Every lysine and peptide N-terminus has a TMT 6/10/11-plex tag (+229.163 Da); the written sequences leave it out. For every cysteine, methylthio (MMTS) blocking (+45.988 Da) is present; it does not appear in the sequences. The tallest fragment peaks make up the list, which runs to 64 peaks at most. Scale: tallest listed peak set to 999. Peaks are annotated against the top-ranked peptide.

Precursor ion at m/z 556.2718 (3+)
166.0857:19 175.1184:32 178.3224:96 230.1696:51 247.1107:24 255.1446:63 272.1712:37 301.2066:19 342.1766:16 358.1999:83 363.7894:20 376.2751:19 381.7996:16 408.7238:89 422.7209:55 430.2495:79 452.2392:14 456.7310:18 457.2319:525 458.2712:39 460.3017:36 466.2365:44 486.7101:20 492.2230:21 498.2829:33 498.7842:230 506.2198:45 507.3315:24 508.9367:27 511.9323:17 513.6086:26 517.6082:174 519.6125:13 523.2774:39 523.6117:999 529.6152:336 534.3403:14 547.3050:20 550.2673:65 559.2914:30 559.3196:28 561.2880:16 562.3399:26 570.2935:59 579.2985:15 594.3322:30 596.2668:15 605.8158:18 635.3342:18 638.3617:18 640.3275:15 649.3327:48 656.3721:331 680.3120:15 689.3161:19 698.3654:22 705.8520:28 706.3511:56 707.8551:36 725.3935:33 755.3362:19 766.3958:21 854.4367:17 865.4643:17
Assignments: 175.1184 is y1 +R, 272.1712 is y2 +P, 458.2712 is y4 +VS, 559.3196 is y5 +T, 656.3721 is y6 +P, 301.2066 is b1 +A, 430.2495 is b2 +E, 559.2914 is b3 +E, 358.1999 is b4++ +R, 422.7209 is b5++ +E, 506.2198 is b6++ +S[Phospho], 255.1446 is y2-NH3, 342.1766 is y3-NH3, 638.3617 is y6-H2O, 725.3935 is y7-H3PO4, 854.4367 is y8-H3PO4, 570.2935 is y10-H3PO4++, 698.3654 is b4-NH3, 457.2319 is b6-H3PO4++, 596.2668 is b8-H2O++, 605.8158 is b9-H3PO4++, 649.3327 is b10-H3PO4++, 689.3161 is b10-H2O++, 523.6117 is parent-H3PO4+++, 550.2673 is parent-H2O+++, 230.1696 is tag ion
Peptide call: AEERES[Phospho]PTVSPR
Certainty: near certain, 99%
Error: +0.6 ppm; Matched intensity: 62%; Cleavages seen: 10 of 11; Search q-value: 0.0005; Source protein: Alpha-protein kinase 3 (Alpk3, Q924C5); Location: 1160-1171; Taxon: Mus musculus

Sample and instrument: The biological source of the sample is Mus musculus. The sample: strain: C57BL/6J; material: quadriceps muscle; extract: TiO2 phosphopeptide enrichment (acetyl-lysine flow-through); sex: female; mixed groups: young, aged, aged + Corylin, pooled reference. The protease used was trypsin. Acquisition was done on Orbitrap Fusion Lumos.